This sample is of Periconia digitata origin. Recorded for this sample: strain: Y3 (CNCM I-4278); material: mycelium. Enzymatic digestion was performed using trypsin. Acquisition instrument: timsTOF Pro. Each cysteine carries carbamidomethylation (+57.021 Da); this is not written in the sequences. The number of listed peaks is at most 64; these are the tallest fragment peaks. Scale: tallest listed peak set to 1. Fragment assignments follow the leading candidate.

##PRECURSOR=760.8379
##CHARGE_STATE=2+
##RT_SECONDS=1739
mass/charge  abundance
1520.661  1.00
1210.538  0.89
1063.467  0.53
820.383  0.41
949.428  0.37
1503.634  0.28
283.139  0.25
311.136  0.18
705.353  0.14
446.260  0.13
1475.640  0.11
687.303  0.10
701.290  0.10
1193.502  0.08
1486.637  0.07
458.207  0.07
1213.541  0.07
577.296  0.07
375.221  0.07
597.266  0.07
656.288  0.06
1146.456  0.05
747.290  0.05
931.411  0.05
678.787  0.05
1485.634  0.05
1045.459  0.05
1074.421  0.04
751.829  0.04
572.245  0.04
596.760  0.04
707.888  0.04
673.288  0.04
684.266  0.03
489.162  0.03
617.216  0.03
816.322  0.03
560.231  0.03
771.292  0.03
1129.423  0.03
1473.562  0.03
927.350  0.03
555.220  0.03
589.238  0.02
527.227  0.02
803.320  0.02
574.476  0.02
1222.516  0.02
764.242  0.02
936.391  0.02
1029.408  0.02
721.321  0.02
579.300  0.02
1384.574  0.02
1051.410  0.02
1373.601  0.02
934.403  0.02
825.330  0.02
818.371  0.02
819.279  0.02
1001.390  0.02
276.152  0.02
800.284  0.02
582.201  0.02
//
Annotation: y2 276.152 | y3 375.221 | y4 446.260 | y5 577.296 | y6 705.353 | y7 820.383 | y8 949.428 | y9 1063.467 | y10 1210.538 | y11 1373.601 | y11++ 687.303 | b2 311.136 | b3 458.207 | b4 572.245 | b5 701.290 | b6 816.322 | b9 1146.456 | y8-H2O 931.411 | y9-H2O 1045.459 | y10-NH3 1193.502 | y10-H2O++ 596.760 | y10-NH3++ 597.266 | y11-NH3++ 678.787 | b4-NH3 555.220 | b5-NH3 684.266 | b7-NH3 927.350 | b9-NH3 1129.423 | a2 283.139 | parent-H2O++ 751.829 | parent 1520.661
Assignment: FYFNEDQMAVEK
Match confidence: confident
Next best: n/a
Molecular formula: C69H97N15O22S
Source protein: Transaldolase (PDIGIT_LOCUS14027, A0A9W4UTG1)
Protein positions: 288-299
Species: Periconia digitata
Precursor neutral mass: 1519.661 Da